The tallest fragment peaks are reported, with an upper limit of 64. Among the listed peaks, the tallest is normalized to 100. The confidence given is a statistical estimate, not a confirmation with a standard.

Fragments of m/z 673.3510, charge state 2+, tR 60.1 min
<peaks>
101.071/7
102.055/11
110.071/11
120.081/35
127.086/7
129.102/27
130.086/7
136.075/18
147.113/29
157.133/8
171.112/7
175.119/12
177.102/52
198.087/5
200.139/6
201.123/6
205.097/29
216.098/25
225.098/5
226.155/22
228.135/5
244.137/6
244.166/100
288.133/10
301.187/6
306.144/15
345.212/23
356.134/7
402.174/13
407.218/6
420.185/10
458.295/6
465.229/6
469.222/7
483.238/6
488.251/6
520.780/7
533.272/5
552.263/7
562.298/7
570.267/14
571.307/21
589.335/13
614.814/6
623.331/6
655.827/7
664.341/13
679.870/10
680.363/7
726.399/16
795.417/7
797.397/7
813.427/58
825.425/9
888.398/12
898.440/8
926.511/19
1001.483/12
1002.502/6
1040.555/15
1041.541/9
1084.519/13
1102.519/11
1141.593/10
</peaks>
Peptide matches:
  GFTNISHMLTPK	firm, 99%
Calculated monoisotopic mass: 1344.6860 Da | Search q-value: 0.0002 | Protein: Dimethylglycine dehydrogenase (DMGDH, F1MDJ6) | Protein positions: 563-574 | Protein's organism: Bos taurus | Measured neutral mass: 1344.687 Da | Cleavage: one end was not made by the enzyme
Ion assignments: [(110.071, "immonium H"), (120.081, "immonium F"), (129.102, "y1-H2O"), (130.086, "y1-NH3"), (147.113, "y1"), (177.102, "a2"), (198.087, "internal TN-H2O"), (200.139, "internal NI-CO"), (201.123, "internal IS"), (205.097, "b2"), (216.098, "internal TN"), (225.098, "internal SH"), (226.155, "y2-H2O"), (228.135, "internal NI"), (244.166, "y2"), (288.133, "b3-H2O"), (306.144, "b3"), (345.212, "y3"), (402.174, "b4-H2O"), (407.218, "y7²⁺"), (420.185, "b4"), (458.295, "y4"), (469.222, "internal ISHM"), (483.238, "internal HMLT"), (520.780, "y9²⁺"), (533.272, "b5"), (562.298, "y10-H2O²⁺"), (571.307, "y10²⁺"), (589.335, "y5"), (664.341, "precursor-H2O²⁺"), (726.399, "y6"), (795.417, "y7-H2O"), (813.427, "y7"), (888.398, "b8"), (926.511, "y8"), (1001.483, "b9"), (1040.555, "y9"), (1084.519, "b10-H2O"), (1102.519, "b10"), (1141.593, "y10")]

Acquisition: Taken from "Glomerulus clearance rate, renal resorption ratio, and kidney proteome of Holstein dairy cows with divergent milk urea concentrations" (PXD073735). The sample under study is from Bos taurus. Experimental condition: strain: German Holstein; material: kidney cortex and medulla; medium: total mixed ration, 15% crude protein. The protease used was trypsin. Analysis was carried out on Q Exactive HF.